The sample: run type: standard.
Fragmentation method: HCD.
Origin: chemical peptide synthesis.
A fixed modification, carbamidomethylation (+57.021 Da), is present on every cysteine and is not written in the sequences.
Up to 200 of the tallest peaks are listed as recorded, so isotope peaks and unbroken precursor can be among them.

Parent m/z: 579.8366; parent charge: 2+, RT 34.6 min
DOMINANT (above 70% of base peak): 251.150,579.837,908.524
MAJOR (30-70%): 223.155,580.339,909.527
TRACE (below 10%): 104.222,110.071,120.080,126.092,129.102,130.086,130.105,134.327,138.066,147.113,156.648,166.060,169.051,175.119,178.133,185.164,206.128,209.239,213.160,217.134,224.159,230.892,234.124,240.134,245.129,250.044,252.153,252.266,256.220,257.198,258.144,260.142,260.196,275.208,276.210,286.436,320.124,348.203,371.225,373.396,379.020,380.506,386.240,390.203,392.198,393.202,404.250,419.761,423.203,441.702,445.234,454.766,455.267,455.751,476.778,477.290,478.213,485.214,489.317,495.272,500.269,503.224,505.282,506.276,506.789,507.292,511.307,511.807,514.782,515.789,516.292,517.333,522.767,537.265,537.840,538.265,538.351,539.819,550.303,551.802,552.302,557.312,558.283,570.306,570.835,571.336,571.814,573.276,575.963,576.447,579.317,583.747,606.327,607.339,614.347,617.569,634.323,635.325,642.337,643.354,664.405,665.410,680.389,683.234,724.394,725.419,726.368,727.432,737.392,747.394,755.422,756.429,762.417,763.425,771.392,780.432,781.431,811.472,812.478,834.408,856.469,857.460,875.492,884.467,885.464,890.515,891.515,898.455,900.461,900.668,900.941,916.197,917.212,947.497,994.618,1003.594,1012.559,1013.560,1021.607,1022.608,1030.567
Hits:
1) HLPFFLEKK (prob. 99%)
Monoisotopic mass: 1157.6597 Da; Matched intensity: 93%; Backbone bonds with an ion: 8 of 8; Observed mass: 1157.659 Da
Fragment matches: 579.837 is precursor²⁺; 908.524 is y7; 251.150 is b2; 580.339 is precursor²⁺+i; 223.155 is a2; 909.527 is y7+i; 110.071 is H immonium; 129.102 is y1-H2O; 252.153 is b2+i; 884.467 is b7; 634.323 is internal PFFLE; 275.208 is y2; 1021.607 is y8; 762.417 is internal PFFLEK; 147.113 is y1; 511.307 is y8²⁺; 570.835 is precursor-H2O²⁺; 224.159 is a2+i; 890.515 is y7-H2O; 571.336 is precursor-H2O²⁺+i; 1012.559 is b8; 885.464 is b7+i; 1022.608 is y8+i; 454.766 is y7²⁺; 511.807 is y8²⁺+i; 635.325 is internal PFFLE+i; 755.422 is b6; 392.198 is internal PFF; 763.425 is internal PFFLEK+i; 505.282 is internal LPFF; 891.515 is y7-H2O+i; 240.134 is internal EK-H2O; 811.472 is y6; 404.250 is y3; 664.405 is y5; 642.337 is b5; 1013.560 is b8+i; 130.086 is y1-NH3; 517.333 is y4; 455.267 is y7²⁺+i; 756.429 is b6+i; 386.240 is y3-H2O; 257.198 is y2-H2O; 245.129 is internal PF; 856.469 is a7; 495.272 is b4; 390.203 is internal FLE; 258.144 is internal EK; 665.410 is y5+i; 276.210 is y2+i; 1003.594 is y8-H2O; 217.134 is internal PF-CO; 614.347 is a5; 506.789 is b8²⁺; 812.478 is y6+i; 393.202 is internal PFF+i; 348.203 is b3; 727.432 is a6; 130.105 is y1-H2O+i; 507.292 is b8²⁺+i; 120.080 is F immonium